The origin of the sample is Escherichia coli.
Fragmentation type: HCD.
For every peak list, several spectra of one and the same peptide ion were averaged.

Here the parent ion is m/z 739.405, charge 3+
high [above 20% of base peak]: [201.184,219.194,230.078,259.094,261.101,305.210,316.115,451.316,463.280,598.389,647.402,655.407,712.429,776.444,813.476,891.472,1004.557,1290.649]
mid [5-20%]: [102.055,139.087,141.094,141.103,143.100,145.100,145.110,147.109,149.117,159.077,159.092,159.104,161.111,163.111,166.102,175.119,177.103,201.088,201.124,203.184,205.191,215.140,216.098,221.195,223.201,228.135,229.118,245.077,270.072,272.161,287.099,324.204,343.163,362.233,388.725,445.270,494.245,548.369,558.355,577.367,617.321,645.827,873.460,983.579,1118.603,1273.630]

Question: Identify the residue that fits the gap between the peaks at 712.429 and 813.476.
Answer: Between the peaks lies a gap of 101.047, matching threonine (T), for which the residue mass is 101.048.

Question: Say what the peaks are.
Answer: b6 = 891.47, y4 = 712.43, y1 = 451.32, y5 = 813.48, b4 = 647.40, b5 = 776.44, b2 = 463.28, y3 = 655.41, b10 = 1290.65, b7 = 1004.56, int ND = 230.08, y2 = 598.39, tag ion = 305.21, int AED = 316.12, b1 = 362.23, int NDG = 287.10, int TG = 159.08, int DL-28 = 201.12, b8 = 1118.60, imm E = 102.06, int TGG = 216.10, a3 = 548.37, b2-18 = 445.27, int DL = 229.12, int AE = 201.09, int ED = 245.08, b3-18 = 558.36, int DLN = 343.16, int TI = 215.14, y7 = 983.58, int GLT = 272.16, b6-18 = 873.46, b10-17 = 1273.63, int LN = 228.14

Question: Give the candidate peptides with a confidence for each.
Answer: [iTRAQ8plex]-GTIAEDLNDGLTGGFK[iTRAQ8plex] - 99%

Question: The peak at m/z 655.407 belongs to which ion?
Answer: Assignment for m/z 655.407: y3, i.e. the last 3 residues (GFK), charge 1+.

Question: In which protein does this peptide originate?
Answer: Sulfite reductase [NADPH] hemoprotein beta-component (cysI, P17846), residues 30 to 45.